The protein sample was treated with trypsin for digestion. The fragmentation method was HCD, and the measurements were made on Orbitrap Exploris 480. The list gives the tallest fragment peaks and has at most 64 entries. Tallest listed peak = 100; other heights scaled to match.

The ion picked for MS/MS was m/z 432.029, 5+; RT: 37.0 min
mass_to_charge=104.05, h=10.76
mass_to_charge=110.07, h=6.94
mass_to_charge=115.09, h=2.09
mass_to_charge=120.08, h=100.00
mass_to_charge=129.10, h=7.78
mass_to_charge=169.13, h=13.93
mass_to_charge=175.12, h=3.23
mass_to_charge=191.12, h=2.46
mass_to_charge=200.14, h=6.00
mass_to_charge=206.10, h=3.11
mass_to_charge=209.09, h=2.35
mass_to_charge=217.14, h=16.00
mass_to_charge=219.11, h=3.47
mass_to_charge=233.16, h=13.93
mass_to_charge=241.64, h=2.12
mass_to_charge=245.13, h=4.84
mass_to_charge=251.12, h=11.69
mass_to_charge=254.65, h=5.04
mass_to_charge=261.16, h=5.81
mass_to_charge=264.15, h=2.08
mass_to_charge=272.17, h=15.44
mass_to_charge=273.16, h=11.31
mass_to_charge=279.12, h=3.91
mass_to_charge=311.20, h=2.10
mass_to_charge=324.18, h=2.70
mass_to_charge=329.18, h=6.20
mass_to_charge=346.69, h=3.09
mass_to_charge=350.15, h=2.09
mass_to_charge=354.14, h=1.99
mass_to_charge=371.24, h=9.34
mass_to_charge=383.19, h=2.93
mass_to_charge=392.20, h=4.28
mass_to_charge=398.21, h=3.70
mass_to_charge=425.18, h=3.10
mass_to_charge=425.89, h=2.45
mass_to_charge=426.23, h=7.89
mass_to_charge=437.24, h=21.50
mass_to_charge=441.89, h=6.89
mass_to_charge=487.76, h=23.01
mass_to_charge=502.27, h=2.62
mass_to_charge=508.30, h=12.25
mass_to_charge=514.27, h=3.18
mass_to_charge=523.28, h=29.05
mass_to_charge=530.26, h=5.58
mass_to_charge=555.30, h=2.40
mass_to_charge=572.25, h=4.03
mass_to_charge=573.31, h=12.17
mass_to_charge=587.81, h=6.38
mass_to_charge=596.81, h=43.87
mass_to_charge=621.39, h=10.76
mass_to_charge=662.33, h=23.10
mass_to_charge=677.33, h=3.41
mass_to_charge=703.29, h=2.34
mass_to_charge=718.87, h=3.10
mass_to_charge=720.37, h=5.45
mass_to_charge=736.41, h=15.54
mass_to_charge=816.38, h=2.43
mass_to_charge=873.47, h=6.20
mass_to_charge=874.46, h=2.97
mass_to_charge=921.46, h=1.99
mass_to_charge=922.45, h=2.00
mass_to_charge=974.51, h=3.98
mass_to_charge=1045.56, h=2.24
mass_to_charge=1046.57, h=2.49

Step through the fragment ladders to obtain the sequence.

The 5+ precursor at m/z 432.029 corresponds to a neutral mass of 2155.109 Da.

y fragments, read from the C-terminus, starting with one water and one proton (19.018):
y1 175.12: +156.10 = R
y2 272.17: +97.05 = P
y3 371.24: +99.07 = V
y4 508.30: +137.06 = H
y5 621.39: +113.09 = L/I
y6 736.41: +115.02 = D
y7 873.47: +137.06 = H
y8 974.51: +101.04 = T
y9 1045.56: +71.05 = A
How far from the last y ion to MH+? 1110.56 = a gap, left open

b ions, from the N-terminus, starting at a proton (1.007):
b2 200.14: +199.13 = a mass that would fit A + K
b3 329.18: +129.04 = E
b4 426.23: +97.05 = P
b5 573.31: +147.08 = F
b6 720.37: +147.06 = F

Across the two ladders, b 720.37 to the complement of y 1045.56: 391.19 = a gap, left open

Putting the steps together: [199.13 Da]EPFF[391.19 Da]ATHDLHVPR. This is not a full sequence. L = Leu or Ile.

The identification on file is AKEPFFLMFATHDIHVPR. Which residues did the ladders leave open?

AK weighs 199.132, for the gap of 199.13.
LMF weighs 391.193, for the gap of 391.19.
Its calculated mass is 2155.104 Da, and the precursor gives 2155.109.

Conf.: 99%
Ions assigned: 104.05 M immonium; 110.07 H immonium; 120.08 F immonium; 175.12 y1; 191.12 int FA-CO; 200.14 b2; 217.14 int LM-CO; 219.11 int FA; 233.16 int FL-CO; 245.13 int LM; 251.12 int MF-CO; 254.65 y4++; 261.16 int FL; 272.17 y2; 279.12 int MF; 311.20 y5++; 329.18 b3; 350.15 int MFA; 354.14 int THD; 371.24 y3; 392.20 y16^5; 398.21 y10+++; 425.18 int ATHD; 426.23 b4; 437.24 y7++; 441.89 y11+++; 487.76 y8++; 502.27 int KEPF; 508.30 y4; 514.27 y9-H2O++; 523.28 y9++; 555.30 b5-H2O; 573.31 b5; 587.81 y10-H2O++; 596.81 y10++; 621.39 y5; 662.33 y11++; 718.87 y12++; 720.37 b6; 736.41 y6; 873.47 y7; 974.51 y8; 1045.56 y9; 1046.57 y9 iso1